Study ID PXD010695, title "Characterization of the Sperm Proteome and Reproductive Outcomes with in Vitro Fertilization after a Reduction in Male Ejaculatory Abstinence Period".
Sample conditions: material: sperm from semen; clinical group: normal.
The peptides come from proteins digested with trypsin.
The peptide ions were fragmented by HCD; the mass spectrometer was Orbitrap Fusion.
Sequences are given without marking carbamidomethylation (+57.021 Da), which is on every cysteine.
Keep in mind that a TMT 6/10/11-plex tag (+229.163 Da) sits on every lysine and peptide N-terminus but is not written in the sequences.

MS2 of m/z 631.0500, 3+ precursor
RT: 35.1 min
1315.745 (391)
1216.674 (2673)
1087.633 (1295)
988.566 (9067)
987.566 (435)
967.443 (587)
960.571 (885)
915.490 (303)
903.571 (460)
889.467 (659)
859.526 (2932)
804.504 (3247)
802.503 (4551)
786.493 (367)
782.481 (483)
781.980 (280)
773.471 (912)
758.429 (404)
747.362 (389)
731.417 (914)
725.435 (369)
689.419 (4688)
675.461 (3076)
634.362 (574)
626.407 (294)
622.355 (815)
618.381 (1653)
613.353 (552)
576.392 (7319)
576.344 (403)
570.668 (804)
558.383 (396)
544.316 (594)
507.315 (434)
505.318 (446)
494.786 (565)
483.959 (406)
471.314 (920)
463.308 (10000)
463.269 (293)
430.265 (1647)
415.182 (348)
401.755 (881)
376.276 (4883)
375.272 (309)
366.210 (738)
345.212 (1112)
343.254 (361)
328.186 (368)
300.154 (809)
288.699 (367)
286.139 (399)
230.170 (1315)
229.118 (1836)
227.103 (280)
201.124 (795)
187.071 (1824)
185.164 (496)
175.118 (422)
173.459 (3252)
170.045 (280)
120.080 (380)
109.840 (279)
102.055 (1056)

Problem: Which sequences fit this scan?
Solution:
1. LQFALGEVEVLSK [99%]

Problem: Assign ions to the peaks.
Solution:
463.308 → y2
988.566 → b7
576.392 → y3
376.276 → y1
689.419 → b4
802.503 → b5
804.504 → y5
675.461 → y4
859.526 → b6
1216.674 → b9
229.118 → internal EV
187.071 → internal GE
618.381 → b3
230.170 → tag ion
1087.633 → b8
102.055 → imm E
471.314 → b2
960.571 → a7
300.154 → internal LGE
201.124 → internal LS
903.571 → y6
286.139 → internal GEV
558.383 → y3-H2O
1315.745 → b10
120.080 → imm F
328.186 → internal VEV
786.493 → y5-H2O
288.699 → y3 2+
343.254 → b1
415.182 → internal GEVE

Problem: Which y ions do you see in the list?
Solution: y1, y2, y3, y4, y5 and y6.

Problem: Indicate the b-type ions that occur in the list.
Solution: b1, b2, b3, b4, b5, b6, b7, b8, b9 and b10.